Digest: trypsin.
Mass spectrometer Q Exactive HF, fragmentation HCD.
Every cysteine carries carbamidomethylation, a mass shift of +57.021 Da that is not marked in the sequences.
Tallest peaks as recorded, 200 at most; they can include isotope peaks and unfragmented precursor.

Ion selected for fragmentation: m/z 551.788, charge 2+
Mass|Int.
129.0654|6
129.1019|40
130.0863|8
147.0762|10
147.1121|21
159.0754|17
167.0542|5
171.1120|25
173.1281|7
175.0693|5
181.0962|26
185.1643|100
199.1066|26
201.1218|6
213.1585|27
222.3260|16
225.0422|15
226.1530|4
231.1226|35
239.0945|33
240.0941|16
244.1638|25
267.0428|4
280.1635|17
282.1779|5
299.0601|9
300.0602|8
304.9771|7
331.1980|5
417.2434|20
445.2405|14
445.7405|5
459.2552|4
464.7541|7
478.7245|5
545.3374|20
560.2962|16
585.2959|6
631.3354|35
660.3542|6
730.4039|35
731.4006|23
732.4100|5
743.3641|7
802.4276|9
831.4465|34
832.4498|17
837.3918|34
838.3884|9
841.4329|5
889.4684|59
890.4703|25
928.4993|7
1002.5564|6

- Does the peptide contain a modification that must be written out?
  None.

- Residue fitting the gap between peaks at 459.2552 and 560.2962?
  The residue mass of threonine (T) is 101.0477, which matches the gap of 101.0410.

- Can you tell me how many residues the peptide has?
  Number of residues: 11.

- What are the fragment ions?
  y_1 147.1121 | y_2 244.1638 | y_3 331.1980 | y_4 459.2552 | y_5 560.2962 | y_6 631.3354 | y_7 730.4039 | y_8 831.4465 | y_9 928.4993 | y_9^2 464.7541 | b_2 175.0693 | y_1-18 129.1019 | y_1-17 130.0863 | y_2-18 226.1530 | a_2 147.0762 | y_7+i 731.4006 | y_7+2i 732.4100 | y_8+i 832.4498

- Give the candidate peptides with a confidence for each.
  SSPTVATQSPK (confidence 99%)

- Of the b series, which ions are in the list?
  b2.

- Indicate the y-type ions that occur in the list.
  y1, y2, y3, y4, y5, y6, y7, y8 and y9.

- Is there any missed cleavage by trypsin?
  There are none.

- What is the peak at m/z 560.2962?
  m/z 560.2962 is labelled y_5, which refers to the last 5 residues (TQSPK), charge 1+.